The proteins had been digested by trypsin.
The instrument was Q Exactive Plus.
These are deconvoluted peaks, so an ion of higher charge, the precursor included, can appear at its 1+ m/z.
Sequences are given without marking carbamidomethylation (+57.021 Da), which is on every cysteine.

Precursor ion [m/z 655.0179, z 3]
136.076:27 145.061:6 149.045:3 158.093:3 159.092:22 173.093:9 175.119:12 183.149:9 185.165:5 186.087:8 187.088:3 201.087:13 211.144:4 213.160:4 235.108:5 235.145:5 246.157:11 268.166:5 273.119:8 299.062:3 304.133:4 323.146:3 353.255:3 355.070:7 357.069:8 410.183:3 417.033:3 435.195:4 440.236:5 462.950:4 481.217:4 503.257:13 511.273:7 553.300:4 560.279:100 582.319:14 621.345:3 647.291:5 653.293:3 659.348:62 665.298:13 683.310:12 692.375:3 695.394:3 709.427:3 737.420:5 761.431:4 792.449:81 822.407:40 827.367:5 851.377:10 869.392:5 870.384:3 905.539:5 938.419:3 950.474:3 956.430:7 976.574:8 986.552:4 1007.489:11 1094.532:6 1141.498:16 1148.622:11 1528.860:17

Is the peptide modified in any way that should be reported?
No, none to report.

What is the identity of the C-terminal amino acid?
It is arginine (R).

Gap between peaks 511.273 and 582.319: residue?
The spacing of 71.046 matches alanine (A), whose residue mass is 71.037.

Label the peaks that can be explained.
158.093,y1-NH3
173.093,a2
175.119,y1
201.087,b2
268.166,int. PLG
440.236,y4
511.273,y5
553.300,int. PLGLGD
582.319,y6
695.394,y7
792.449,y8
905.539,y9
976.574,y10
1148.622,y12
1528.860,y16

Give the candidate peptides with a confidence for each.
AEFSPLGLGDALPIAAAHGR
Conf.: 99%

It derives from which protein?
GTPase Der (der, Q9HXJ8), residues 130 to 149.

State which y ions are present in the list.
y1, y4, y5, y6, y7, y8, y9, y10, y12 and y16.

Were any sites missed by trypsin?
No missed sites.